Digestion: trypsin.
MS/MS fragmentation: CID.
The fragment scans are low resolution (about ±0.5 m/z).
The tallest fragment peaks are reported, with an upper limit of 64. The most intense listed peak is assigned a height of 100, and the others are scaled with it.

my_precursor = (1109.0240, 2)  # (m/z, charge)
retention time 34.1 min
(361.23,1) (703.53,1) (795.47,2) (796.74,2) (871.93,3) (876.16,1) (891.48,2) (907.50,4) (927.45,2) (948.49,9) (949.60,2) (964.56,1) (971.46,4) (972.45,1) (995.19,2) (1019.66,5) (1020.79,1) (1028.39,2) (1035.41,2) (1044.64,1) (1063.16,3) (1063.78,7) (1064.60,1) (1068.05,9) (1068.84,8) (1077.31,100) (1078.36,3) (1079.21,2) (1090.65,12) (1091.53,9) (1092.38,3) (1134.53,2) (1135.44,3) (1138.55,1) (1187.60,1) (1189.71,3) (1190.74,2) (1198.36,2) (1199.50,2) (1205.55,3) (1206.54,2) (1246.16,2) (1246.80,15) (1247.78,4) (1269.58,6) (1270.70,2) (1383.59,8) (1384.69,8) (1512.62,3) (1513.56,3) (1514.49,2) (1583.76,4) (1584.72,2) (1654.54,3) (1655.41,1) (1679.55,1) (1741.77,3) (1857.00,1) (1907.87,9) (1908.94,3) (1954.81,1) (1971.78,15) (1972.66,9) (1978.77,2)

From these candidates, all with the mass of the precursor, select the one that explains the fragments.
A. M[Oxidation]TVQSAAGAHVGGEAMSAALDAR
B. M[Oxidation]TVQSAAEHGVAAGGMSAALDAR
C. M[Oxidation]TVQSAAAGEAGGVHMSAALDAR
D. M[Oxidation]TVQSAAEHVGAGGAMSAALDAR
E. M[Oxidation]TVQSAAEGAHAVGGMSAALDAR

B
Looking at matched b and y ions, we get 15 for A, 22 for B, 16 for C, 17 for D and 15 for E.

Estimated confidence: 99%
Fragment ions:
* 361.23 = y3
* 891.48 = y9
* 948.49 = y10
* 949.60 = y10 isotope
* 971.46 = b9
* 972.45 = b9 isotope
* 1019.66 = y11
* 1020.79 = y11 isotope
* 1035.41 = y22++
* 1090.65 = y12
* 1091.53 = y12 isotope
* 1189.71 = y13
* 1190.74 = y13 isotope
* 1246.80 = y14
* 1247.78 = y14 isotope
* 1269.58 = b13
* 1270.70 = b13 isotope
* 1512.62 = y16
* 1741.77 = y19
* 1971.78 = b21
* 1972.66 = b21 isotope